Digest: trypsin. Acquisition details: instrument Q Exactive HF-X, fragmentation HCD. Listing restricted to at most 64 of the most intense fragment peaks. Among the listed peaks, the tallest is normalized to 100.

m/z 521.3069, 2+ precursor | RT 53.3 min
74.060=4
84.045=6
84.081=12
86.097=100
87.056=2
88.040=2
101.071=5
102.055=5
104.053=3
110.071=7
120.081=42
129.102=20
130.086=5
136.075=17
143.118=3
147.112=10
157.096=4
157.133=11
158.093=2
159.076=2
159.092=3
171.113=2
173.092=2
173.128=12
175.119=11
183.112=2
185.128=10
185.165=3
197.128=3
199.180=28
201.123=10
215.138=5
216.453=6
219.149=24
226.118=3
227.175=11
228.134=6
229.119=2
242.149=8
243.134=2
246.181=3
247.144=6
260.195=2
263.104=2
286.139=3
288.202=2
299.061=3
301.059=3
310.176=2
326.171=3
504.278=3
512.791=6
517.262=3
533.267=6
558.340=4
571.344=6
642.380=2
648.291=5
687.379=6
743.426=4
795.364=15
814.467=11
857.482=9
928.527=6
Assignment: IAGLEAQLAR [0.99]
Error: +1.3 ppm
Explained intensity: 35%
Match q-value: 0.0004
Order not shown by the fragments: A6-A9
Identified fragments:
74.060=4 [none]
84.045=6 [immonium E-H2O]
84.081=12 [none]
86.097=100 [immonium L/I]
87.056=2 [none]
88.040=2 [none]
101.071=5 [immonium Q]
102.055=5 [immonium E]
104.053=3 [none]
110.071=7 [none]
120.081=42 [none]
129.102=20 [none]
130.086=5 [none]
136.075=17 [none]
143.118=3 [none]
147.112=10 [none]
157.096=4 [none]
157.133=11 [a2]
158.093=2 [y1-NH3]
159.076=2 [none]
159.092=3 [none]
171.113=2 [none]
173.092=2 [none]
173.128=12 [none]
175.119=11 [y1]
183.112=2 [none]
185.128=10 [b2]
185.165=3 [none]
197.128=3 [none]
199.180=28 [none]
201.123=10 [none]
215.138=5 [none]
216.453=6 [none]
219.149=24 [none]
226.118=3 [none]
227.175=11 [none]
228.134=6 [none]
229.119=2 [none]
242.149=8 [b3]
243.134=2 [none]
246.181=3 [none]
247.144=6 [none]
260.195=2 [none]
263.104=2 [none]
286.139=3 [none]
288.202=2 [none]
299.061=3 [none]
301.059=3 [none]
310.176=2 [none]
326.171=3 [none]
504.278=3 [none]
512.791=6 [precursor-NH3++]
517.262=3 [none]
533.267=6 [none]
558.340=4 [y5]
571.344=6 [none]
642.380=2 [none]
648.291=5 [none]
687.379=6 [y6]
743.426=4 [none]
795.364=15 [none]
814.467=11 [none]
857.482=9 [y8]
928.527=6 [y9]